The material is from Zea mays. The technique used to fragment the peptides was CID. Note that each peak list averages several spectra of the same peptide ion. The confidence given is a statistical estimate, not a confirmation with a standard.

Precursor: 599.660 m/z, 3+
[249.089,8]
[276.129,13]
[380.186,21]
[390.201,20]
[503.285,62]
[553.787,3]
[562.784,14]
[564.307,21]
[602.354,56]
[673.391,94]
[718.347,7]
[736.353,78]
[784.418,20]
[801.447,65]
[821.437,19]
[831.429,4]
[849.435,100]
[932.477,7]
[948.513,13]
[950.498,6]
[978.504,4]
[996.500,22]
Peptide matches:
1. EHILAGDIFQAVLSQR, 0.99
PTMs: none
Theoretical neutral mass: 1795.9581 Da
Bonds covered: 9 of 15
Peak labels: b8 849.44; y6 673.39; b7 736.35; y7 801.45; y4 503.29; y5 602.35; b9 996.50; b5 564.31; b3 380.19; y3 390.20; y7-NH3 784.42; a8 821.44; b10^2 562.78; FQ internal 276.13; y8 948.51; b7-H2O 718.35; b8-H2O 831.43